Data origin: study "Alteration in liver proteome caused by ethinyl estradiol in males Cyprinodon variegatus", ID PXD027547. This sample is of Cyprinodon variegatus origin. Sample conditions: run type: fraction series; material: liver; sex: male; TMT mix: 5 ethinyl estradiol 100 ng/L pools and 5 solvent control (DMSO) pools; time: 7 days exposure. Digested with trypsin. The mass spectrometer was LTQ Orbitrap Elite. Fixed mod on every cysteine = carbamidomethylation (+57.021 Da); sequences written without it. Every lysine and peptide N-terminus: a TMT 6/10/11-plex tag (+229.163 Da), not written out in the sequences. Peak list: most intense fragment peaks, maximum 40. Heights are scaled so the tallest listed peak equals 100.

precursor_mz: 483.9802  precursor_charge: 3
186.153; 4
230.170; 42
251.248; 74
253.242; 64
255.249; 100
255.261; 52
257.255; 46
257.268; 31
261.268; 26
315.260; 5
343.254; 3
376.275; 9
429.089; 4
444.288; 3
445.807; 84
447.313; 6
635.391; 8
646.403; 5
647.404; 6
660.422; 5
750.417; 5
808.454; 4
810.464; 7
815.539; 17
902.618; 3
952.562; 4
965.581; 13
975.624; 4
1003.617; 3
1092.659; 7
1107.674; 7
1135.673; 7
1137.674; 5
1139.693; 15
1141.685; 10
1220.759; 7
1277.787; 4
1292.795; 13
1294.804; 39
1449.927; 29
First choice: IKDSTAK
Confidence: 90%
Other candidates: nothing close
PTMs: only the fixed ones
Elemental formula: C56[13C]12H119N12[15N]3O18
Error: +1.1 ppm
Matched intensity: 18%
Annotation:
186.153; 4 = unassigned
230.170; 42 = whole tag
251.248; 74 = unassigned
253.242; 64 = unassigned
255.249; 100 = unassigned
255.261; 52 = unassigned
257.255; 46 = unassigned
257.268; 31 = unassigned
261.268; 26 = unassigned
315.260; 5 = a1
343.254; 3 = b1
376.275; 9 = y1
429.089; 4 = unassigned
444.288; 3 = unassigned
445.807; 84 = unassigned
447.313; 6 = y2
635.391; 8 = y4
646.403; 5 = unassigned
647.404; 6 = unassigned
660.422; 5 = unassigned
750.417; 5 = y5
808.454; 4 = unassigned
810.464; 7 = unassigned
815.539; 17 = b3
902.618; 3 = unassigned
952.562; 4 = unassigned
965.581; 13 = unassigned
975.624; 4 = a5
1003.617; 3 = b5
1092.659; 7 = unassigned
1107.674; 7 = y6
1135.673; 7 = unassigned
1137.674; 5 = unassigned
1139.693; 15 = unassigned
1141.685; 10 = unassigned
1220.759; 7 = unassigned
1277.787; 4 = unassigned
1292.795; 13 = unassigned
1294.804; 39 = unassigned
1449.927; 29 = precursor